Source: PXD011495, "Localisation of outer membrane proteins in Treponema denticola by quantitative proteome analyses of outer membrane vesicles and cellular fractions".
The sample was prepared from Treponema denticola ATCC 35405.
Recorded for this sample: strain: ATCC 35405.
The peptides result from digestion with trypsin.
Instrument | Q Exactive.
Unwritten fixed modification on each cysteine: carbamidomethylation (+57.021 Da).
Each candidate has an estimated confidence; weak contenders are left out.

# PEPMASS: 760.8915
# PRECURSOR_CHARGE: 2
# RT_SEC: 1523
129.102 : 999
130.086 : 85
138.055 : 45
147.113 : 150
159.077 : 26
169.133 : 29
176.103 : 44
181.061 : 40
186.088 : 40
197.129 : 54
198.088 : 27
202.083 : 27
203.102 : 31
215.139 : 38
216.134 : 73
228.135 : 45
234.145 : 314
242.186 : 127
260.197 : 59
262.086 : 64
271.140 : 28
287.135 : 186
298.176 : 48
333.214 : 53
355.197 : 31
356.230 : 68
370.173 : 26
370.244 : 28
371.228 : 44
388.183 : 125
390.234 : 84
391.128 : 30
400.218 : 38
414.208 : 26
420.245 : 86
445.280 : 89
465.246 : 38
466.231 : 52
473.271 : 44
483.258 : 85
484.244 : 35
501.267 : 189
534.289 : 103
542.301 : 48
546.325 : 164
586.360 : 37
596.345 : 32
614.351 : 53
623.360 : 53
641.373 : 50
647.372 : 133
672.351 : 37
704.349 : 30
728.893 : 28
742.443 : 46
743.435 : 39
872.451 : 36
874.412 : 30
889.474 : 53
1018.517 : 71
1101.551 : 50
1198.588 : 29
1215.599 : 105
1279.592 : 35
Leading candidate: LKNM[Oxidation]EQNLNSVSK
Match probability: 99%
Modified residues: oxidation on M4 | Molecular formula: C62H109N19O23S | Matched intensity: 56% | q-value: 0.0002 | From protein: Alpha-2-macroglobulin family protein (TDE_2137, Q73KT0) | Taxon: Treponema denticola | Neutral mass: 1519.768 Da | Order taken from the database: Q6-N7
Annotation:
y1-18 129.102
y1-17 130.086
y1 147.113
y2-18 216.134
y2 234.145
b2 242.186
y3 333.214
b3 356.230
NSVS internal 388.183
NM[Oxidation]E internal 391.128
y4 420.245
y5 534.289
y6 647.372
y12-64(2+) 672.351
y12(2+) 704.349
precursor-64(2+) 728.893
y8-17 872.451
b7 874.412
y8 889.474
y9 1018.517
y10-64 1101.551
y11-64 1215.599
y11 1279.592